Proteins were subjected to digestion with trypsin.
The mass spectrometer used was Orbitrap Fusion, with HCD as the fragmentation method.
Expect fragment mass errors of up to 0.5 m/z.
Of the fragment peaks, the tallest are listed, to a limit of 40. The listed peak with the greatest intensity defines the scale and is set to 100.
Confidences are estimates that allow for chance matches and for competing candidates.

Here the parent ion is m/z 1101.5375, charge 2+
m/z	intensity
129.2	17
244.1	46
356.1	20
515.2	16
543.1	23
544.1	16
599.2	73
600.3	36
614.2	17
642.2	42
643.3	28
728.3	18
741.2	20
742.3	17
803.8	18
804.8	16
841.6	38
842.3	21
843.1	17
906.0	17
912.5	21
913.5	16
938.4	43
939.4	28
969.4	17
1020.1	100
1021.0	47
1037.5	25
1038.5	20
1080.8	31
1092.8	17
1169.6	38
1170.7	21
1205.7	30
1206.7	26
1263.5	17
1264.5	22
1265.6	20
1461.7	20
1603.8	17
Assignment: GQYGHVVIDMYPLEPGSNPK isolated at M+1 - speculative, 35%
Observed mass: 2201.060 Da (M+1 peak)
Peak assignments: 244.1 is y2 | 515.2 is a5 | 543.1 is b5 | 599.2 is y6 | 600.3 is y6 iso1 | 614.2 is a6 | 642.2 is b6 | 728.3 is y7 | 741.2 is b7 | 841.6 is y8 or b15-H2O²⁺ | 938.4 is y9 | 939.4 is y9 iso1 | 969.4 is b9 | 1092.8 is precursor-NH3²⁺ | 1263.5 is b11